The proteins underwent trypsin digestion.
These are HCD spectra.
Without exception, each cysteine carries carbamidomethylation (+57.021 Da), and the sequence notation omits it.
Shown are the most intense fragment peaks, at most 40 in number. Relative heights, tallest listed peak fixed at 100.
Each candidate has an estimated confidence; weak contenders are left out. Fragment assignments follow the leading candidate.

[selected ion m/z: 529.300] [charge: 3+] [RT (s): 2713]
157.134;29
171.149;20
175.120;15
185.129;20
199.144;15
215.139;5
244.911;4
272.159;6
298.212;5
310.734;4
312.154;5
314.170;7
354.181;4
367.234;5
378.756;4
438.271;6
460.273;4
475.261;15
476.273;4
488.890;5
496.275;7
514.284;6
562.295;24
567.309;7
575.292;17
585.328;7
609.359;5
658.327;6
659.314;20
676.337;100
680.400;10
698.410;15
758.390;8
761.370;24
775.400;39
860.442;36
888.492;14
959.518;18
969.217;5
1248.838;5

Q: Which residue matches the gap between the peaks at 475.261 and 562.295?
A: It works out to 87.034, which fits serine (S) (residue mass 87.032).

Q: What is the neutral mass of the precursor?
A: Mass (neutral) 1584.878 Da, computed as (m/z − 1.00728) × 3.

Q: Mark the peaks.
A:
ion	m/z
y6	676.337
y7	775.400
a2	157.134
y5	562.295
b2	185.129
y6-NH3	659.314
y9	959.518
y4	475.261
b7	698.410
y1	175.120
y8	888.492
b7-H2O	680.400
y7-NH3	758.390
b5-H2O	496.275
b3	314.170
b5	514.284
y6-H2O	658.327
int SLA	272.159
b6-H2O	609.359
int LAL	298.212

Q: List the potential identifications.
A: ALELSLALVNSSNVR (prob. 0.99)